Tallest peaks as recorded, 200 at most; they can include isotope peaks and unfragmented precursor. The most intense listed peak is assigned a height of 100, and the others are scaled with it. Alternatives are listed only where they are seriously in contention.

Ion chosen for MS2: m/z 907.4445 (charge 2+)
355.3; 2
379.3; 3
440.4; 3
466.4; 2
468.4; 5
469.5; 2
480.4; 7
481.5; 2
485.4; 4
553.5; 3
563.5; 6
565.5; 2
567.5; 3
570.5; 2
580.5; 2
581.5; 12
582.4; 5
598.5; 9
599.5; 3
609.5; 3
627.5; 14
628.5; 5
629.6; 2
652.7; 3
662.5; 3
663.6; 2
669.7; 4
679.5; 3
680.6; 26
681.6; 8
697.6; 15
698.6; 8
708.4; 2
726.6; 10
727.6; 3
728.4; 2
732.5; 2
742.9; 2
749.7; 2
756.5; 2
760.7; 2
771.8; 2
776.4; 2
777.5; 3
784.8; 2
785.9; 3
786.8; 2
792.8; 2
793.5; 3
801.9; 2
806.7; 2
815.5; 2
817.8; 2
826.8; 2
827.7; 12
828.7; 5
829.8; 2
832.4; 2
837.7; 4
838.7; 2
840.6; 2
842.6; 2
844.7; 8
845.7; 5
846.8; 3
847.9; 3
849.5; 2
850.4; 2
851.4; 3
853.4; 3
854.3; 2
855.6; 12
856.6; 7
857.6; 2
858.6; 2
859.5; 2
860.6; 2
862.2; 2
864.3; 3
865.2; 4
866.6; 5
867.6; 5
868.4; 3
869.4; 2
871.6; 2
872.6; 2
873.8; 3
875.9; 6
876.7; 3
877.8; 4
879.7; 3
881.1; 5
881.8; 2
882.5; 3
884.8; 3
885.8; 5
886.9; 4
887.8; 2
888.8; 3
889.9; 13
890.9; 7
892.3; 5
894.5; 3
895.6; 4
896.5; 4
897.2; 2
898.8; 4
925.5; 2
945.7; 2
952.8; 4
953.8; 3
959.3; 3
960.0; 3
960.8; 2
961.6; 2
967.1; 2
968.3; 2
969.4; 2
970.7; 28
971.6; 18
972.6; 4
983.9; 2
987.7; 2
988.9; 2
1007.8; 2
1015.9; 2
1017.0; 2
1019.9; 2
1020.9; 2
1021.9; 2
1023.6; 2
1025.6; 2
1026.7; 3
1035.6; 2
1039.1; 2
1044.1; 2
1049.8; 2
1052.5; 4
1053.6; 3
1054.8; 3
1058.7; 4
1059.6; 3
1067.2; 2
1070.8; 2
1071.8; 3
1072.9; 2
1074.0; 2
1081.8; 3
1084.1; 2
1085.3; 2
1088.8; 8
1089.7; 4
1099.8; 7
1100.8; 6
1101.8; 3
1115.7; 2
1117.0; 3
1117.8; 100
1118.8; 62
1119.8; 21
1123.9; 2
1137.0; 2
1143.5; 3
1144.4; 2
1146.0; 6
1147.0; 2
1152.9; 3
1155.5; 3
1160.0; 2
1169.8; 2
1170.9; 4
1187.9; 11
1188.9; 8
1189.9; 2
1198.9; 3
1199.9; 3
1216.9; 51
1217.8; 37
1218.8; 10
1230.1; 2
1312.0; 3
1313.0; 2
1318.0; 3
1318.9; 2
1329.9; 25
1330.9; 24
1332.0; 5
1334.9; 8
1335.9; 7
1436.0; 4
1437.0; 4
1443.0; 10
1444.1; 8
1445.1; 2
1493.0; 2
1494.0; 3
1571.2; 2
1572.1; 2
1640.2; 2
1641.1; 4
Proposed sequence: NEGALLVFDEVM(ox)TGFR
How sure: near certain
Modifications: oxidation on M12
Elemental formula: C80H124N20O26S
Calculated monoisotopic mass: 1812.8716 Da
Mass error: +1.5 ppm
Share of listed intensity explained: 58%
Backbone bonds with an ion: 11 of 15
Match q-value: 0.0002
Precursor neutral mass: 1812.874 Da
Stretches of unproven order: N1-A4, F15-R16
Peak annotations:
  1117.8 y9
  1118.8 y9 13C
  1216.9 y10
  1217.8 y10 13C
  970.7 y8
  680.6 b7-17
  1329.9 y11
  1330.9 y11 13C
  971.6 y8 13C
  697.6 b7
  627.5 y5
  581.5 b6-17
  855.6 y7
  827.7 b8-17
  1187.9 b11
  1443.0 y12
  726.6 y6
  598.5 b6
  1334.9 b12
  1088.8 b10
  1444.1 y12 13C
  681.6 b7-17 13C
  844.7 b8
  1188.9 b11 13C
  698.6 b7 13C
  856.6 y7 13C
  480.4 y4
  1335.9 b12 13C
  828.7 b8-17 13C
  468.4 b5-17
  628.5 y5 13C
  582.4 b6-17 13C
  1436.0 b13
  485.4 b5
  1089.7 b10 13C
  669.7 a7
  1437.0 b13 13C
  599.5 b6 13C
  727.6 y6 13C
  679.5 b7-18
  1494.0 b14 13C
  1070.8 b10-18
  1493.0 b14
  355.3 b4-17
  481.5 y4 13C
  1169.8 b11-18
  469.5 b5-17 13C

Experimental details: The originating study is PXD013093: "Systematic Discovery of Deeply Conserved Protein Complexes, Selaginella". The sample is from Selaginella moellendorffii. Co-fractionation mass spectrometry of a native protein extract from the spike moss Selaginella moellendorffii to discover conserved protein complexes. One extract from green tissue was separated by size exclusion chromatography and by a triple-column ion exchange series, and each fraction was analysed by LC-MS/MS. Recorded for this sample: run type: fraction series; material: green tissue; extract: native protein extract, size exclusion chromatography; fraction: SEC fraction 23. The proteins underwent trypsin digestion. The mass spectrometer used for acquisition was Orbitrap Fusion Lumos. Low-resolution MS/MS; allow 0.5 m/z on fragment masses.